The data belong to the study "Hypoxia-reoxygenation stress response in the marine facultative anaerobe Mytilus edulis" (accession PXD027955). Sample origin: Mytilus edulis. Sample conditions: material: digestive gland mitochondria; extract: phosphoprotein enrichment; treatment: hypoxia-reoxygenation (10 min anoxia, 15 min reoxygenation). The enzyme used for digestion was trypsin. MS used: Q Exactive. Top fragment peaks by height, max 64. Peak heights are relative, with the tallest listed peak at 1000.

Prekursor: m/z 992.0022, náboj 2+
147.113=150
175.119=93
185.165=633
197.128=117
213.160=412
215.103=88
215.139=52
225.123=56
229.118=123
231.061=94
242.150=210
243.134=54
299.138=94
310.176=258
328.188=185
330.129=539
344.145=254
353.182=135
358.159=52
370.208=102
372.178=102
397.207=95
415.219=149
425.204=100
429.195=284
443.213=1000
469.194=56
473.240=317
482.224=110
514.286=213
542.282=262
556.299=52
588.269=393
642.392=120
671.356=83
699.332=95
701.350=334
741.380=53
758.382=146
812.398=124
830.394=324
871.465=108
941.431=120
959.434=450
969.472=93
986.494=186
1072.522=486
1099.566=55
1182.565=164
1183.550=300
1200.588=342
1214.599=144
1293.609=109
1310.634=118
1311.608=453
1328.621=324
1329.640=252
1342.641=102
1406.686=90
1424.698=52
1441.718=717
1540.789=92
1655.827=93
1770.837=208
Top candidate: VIDDVLQQLEELDYYK [almost certain]
Formula: C90H139N19O31 | Calculated mass: 1981.9884 Da | Precursor neutral mass: 1981.990 Da | Order not fixed by the main ion series: V1-I2, L6-Q7
Annotation: y1 147.113, a2 185.165, b2 213.160, internal-DV 215.103, internal-LE-CO 215.139, internal-LE-H2O 225.123, internal-ID 229.118, internal-DD 231.061, internal-LQ 242.150, internal-LE 243.134, y2 310.176, b3 328.188, internal-DDV 330.129, internal-IDD 344.145, internal-ELD 358.159, internal-LQQ 370.208, internal-LEE 372.178, a4 415.219, b4-H2O 425.204, b4 443.213, y3 473.240, a5 514.286, b5 542.282, y4 588.269, y5 701.350, y6 830.394, y7-H2O 941.431, y7 959.434, y8 1072.522, y9-H2O 1182.565, y9-NH3 1183.550, y9 1200.588, y10-H2O 1310.634, y10-NH3 1311.608, y11-NH3 1424.698, y11 1441.718, y12 1540.789, y13 1655.827, y14 1770.837